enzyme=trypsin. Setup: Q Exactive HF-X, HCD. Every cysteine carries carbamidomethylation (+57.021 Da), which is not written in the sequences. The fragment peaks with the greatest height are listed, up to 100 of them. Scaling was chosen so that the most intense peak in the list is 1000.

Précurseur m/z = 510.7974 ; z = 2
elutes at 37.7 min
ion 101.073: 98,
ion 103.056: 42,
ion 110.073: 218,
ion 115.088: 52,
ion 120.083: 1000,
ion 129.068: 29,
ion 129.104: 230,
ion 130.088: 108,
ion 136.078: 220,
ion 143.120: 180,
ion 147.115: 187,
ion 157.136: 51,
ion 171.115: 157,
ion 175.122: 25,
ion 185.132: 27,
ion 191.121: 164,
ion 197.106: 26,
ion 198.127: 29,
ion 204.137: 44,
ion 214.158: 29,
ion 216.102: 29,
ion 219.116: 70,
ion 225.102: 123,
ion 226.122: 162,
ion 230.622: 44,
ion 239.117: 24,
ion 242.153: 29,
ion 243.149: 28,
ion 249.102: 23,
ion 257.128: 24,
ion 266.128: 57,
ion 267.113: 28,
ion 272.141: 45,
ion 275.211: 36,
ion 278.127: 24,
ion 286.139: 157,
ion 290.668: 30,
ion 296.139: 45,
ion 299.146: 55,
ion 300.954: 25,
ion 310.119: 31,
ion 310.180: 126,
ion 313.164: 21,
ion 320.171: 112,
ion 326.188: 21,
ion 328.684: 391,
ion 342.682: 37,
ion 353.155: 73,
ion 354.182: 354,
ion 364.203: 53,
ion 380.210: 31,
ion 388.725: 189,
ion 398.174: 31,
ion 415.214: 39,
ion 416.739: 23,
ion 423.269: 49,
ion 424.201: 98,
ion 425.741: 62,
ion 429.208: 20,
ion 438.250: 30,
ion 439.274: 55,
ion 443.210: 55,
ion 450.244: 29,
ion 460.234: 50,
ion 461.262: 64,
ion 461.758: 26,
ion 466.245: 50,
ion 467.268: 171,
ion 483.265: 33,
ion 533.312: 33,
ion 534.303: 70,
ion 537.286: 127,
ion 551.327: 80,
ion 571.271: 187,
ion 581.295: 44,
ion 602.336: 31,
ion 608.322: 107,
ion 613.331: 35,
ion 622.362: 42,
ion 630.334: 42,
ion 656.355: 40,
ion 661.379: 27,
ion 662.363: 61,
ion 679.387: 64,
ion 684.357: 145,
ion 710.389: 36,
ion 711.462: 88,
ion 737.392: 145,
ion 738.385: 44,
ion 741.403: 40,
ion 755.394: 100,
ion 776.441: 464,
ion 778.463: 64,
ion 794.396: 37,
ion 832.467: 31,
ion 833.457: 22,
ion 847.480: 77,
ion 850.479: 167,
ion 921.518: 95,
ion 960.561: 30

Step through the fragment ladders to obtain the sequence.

With m/z 510.7974 and charge 2+, the precursor has a neutral mass of 1019.580 Da.

y series, reading in from the C-terminus, initial value water plus a proton (19.018):
y1 147.115: +128.097 = K
y2 275.211: +128.096 = K
y? 622.362: +347.151 = an open gap
y? 737.392: +115.030 = D
y? 850.479: +113.087 = L/I
y? 921.518: +71.039 = A
Going from the last y ion to the whole peptide (MH+): 99.07 = V

Partial sequence: VALD[347.151 Da]KK. Mass does not tell L from I, so L stands for either.

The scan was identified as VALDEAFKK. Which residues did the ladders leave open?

347.151 = EAF (calculated 347.148)
Total: 1019.565 Da calculated, 1019.580 Da from the precursor.

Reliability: very likely
Assignments:
120.083 imm F
129.104 y_1-H2O
130.088 y_1-NH3
143.120 a_2
147.115 y_1
171.115 b_2
275.211 y_2
416.739 y_7-H2O++
425.741 y_7++
461.262 y_8++
581.295 b_6-H2O
622.362 y_5
737.392 y_6
832.467 y_7-H2O
833.457 y_7-NH3
850.479 y_7
921.518 y_8
Likely interfering peptide: FASHQLAPQQIYK, charge 3, m/z 510.95; its peaks: b_2 219.116, y_2 310.180, y_3 423.269, b_4 443.210, y_4 551.327, b_5 571.271, y_5 679.387, b_6 684.357, b_7 755.394, y_6 776.441, y_7 847.480, y_8 960.561